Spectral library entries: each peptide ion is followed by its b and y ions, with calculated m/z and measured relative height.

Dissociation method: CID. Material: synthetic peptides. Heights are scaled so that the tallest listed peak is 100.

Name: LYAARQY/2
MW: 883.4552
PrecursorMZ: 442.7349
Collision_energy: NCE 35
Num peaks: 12
182.081 2 y1
277.155 36 b2
348.192 8 b3
352.198 1 b6^2
386.193 2 y6^2
419.229 4 b4
466.241 5 y3
537.278 15 y4
575.330 2 b5
608.315 100 y5
703.389 5 b6
771.378 5 y6

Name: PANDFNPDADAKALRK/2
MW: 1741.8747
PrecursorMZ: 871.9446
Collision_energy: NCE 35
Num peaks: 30
283.140 5 b3
303.214 3 y2
398.167 28 b4
416.298 4 y3
487.335 15 y4
542.809 7 y10^2
545.235 11 b5
599.831 2 y11^2
615.430 10 y5
659.278 29 b6
664.299 4 b13^2
673.365 13 y12^2
686.467 96 y6
730.878 5 y13^2
756.331 2 b7
787.900 25 y14^2
798.892 40 b15^2
801.494 11 y7
823.418 12 y15^2
942.395 4 b9
987.558 5 y9
1057.422 42 b10
1084.611 100 y10
1128.459 4 b11
1198.654 31 y11
1256.554 8 b12
1327.591 5 b13
1345.722 26 y12
1440.675 5 b14
1460.749 4 y13

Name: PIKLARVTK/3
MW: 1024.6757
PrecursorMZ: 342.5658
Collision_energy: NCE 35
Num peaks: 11
147.113 5 y1
211.144 12 b2
248.160 2 y2
287.687 3 y5^2
389.769 3 b7^2
408.277 100 y7^2
440.292 13 b8^2
452.323 1 b4
464.819 50 y8^2
574.367 5 y5
687.451 14 y6

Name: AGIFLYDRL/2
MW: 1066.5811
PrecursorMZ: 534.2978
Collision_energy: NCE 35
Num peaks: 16
242.150 15 b3
288.203 16 y2
389.218 21 b4
403.230 23 y3
413.727 8 y6^2
468.751 37 b8^2
470.269 15 y7^2
498.779 5 y8^2
502.302 55 b5
566.293 100 y4
665.366 14 b6
679.377 57 y5
780.393 3 b7
826.446 75 y6
936.494 10 b8
939.530 1 y7

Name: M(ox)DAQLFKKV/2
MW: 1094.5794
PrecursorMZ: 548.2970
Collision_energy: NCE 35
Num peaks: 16
246.181 54 y2
263.070 58 b2
334.107 38 b3
374.276 38 y3
417.266 100 y7^2
462.165 33 b4
474.779 8 y8^2
489.758 83 b8^2
521.345 54 y4
575.249 42 b5
634.429 46 y5
722.318 50 b6
762.487 25 y6
833.524 71 y7
850.413 29 b7
948.551 8 y8

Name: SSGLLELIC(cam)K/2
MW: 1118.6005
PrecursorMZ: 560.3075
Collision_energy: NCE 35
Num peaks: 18
175.071 4 b2
232.093 10 b3
307.143 28 y2
345.177 22 b4
388.223 1 y6^2
420.228 27 y3
458.261 28 b5
473.276 8 y8^2
516.792 4 y9^2
533.312 37 y4
587.304 11 b6
662.354 79 y5
700.388 16 b7
775.438 100 y6
813.472 19 b8
888.522 6 y7
945.544 31 y8
973.502 15 b9

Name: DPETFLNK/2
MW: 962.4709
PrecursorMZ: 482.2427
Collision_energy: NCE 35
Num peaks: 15
147.113 8 y1
213.087 31 b2
261.156 35 y2
342.130 39 b3
374.240 30 y3
376.203 7 y6^2
424.729 100 y7^2
443.177 38 b4
521.308 58 y4
590.246 12 b5
622.356 85 y5
703.330 34 b6
751.398 54 y6
817.373 18 b7
848.451 1 y7

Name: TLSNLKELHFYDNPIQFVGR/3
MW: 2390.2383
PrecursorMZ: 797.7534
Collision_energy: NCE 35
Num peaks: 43
232.140 3 y2
302.171 2 b3
331.209 8 y3
393.721 2 b7^2
408.740 8 y7^2
416.214 3 b4
465.761 3 y8^2
478.277 28 y4
518.793 30 b9^2
523.275 2 y9^2
529.298 11 b5
592.327 35 b10^2
604.807 2 y10^2
606.336 41 y5
657.393 4 b6
673.859 21 b11^2
678.341 15 y11^2
719.420 18 y6
731.372 71 b12^2
746.870 27 y12^2
786.436 44 b7
788.394 52 b13^2
803.412 5 y13^2
816.473 100 y7
836.920 15 b14^2
867.934 6 y14^2
893.462 15 b15^2
899.520 16 b8
930.516 60 y8
931.981 55 y15^2
957.491 19 b16^2
988.523 12 y16^2
1031.026 8 b17^2
1036.579 24 b9
1045.542 55 y9
1080.560 70 b18^2
1089.061 93 y18^2
1183.647 3 b10
1208.606 36 y10
1346.710 1 b11
1355.674 22 y11
1461.737 3 b12
1575.780 2 b13

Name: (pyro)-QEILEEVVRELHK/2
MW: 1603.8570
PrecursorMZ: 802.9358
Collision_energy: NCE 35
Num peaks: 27
284.172 6 y2
354.166 10 b3
397.256 4 y3
440.772 1 y7^2
467.250 11 b4
505.293 7 y8^2
526.298 3 y4
540.290 4 b9^2
569.814 5 y9^2
596.293 10 b5
604.812 2 b10^2
626.356 7 y10^2
682.399 26 y5
725.335 10 b6
729.883 47 b12^2
747.420 2 y12^2
781.468 18 y6
824.404 6 b7
880.536 14 y7
923.472 2 b8
1009.579 15 y8
1079.573 11 b9
1138.621 9 y9
1208.616 36 b10
1251.706 2 y10
1321.700 100 b11
1458.759 15 b12

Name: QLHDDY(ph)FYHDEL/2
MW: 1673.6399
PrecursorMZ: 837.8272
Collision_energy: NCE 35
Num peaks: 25
261.145 3 y2
376.171 9 y3
379.209 3 b3
426.650 1 b6^2
494.236 8 b4
513.230 19 y4
581.716 2 b8^2
591.213 11 y8^2
609.263 5 b5
650.245 9 b9^2
676.294 20 y5
707.759 19 b10^2
717.256 100 y10^2
772.280 73 b11^2
773.798 24 y11^2
823.362 12 y6
852.292 4 b6
999.361 4 b7
1066.392 18 y7
1162.424 4 b8
1181.419 14 y8
1296.446 21 y9
1414.510 1 b10
1433.505 8 y10
1543.553 1 b11

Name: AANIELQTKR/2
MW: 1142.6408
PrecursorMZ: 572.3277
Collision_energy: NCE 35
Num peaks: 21
175.119 12 y1
257.124 19 b3
303.214 5 y2
323.206 2 y5^2
370.208 9 b4
387.727 6 y6^2
404.262 20 y3
444.269 14 y7^2
485.272 3 b9^2
499.251 10 b5
501.291 56 y8^2
532.320 33 y4
536.809 19 y9^2
612.335 4 b6
645.404 58 y5
740.394 2 b7
774.447 100 y6
841.441 4 b8
887.531 21 y7
969.536 11 b9
1001.574 8 y8

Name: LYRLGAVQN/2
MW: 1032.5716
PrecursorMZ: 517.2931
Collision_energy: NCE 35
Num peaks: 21
261.119 36 y2
273.674 6 b4^2
277.155 6 b2
302.184 1 b5^2
337.703 1 b6^2
360.188 19 y3
379.219 2 y7^2
387.237 9 b7^2
431.225 8 y4
433.256 35 b3
451.266 72 b8^2
460.751 19 y8^2
488.246 10 y5
546.340 14 b4
601.330 30 y6
603.361 11 b5
674.398 32 b6
757.432 19 y7
773.467 100 b7
901.525 70 b8
920.495 4 y8

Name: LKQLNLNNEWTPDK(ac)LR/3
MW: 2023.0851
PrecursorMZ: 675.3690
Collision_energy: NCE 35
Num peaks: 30
242.186 3 b2
288.203 4 y2
335.698 40 y5^2
355.732 2 b6^2
370.245 3 b3
386.222 14 y6^2
458.309 25 y3
469.775 3 b8^2
479.261 7 y7^2
483.329 7 b4
534.296 21 b9^2
543.783 2 y8^2
573.336 17 y4
597.372 7 b5
600.804 2 y9^2
627.336 18 b10^2
657.826 13 y10^2
670.388 100 y5
710.456 7 b6
714.367 6 y11^2
771.436 61 y6
824.499 3 b7
827.931 2 y13^2
868.952 1 b14^2
891.960 8 y14^2
925.494 5 b15^2
957.515 23 y7
1067.584 7 b9
1253.664 5 b10
1354.711 10 b11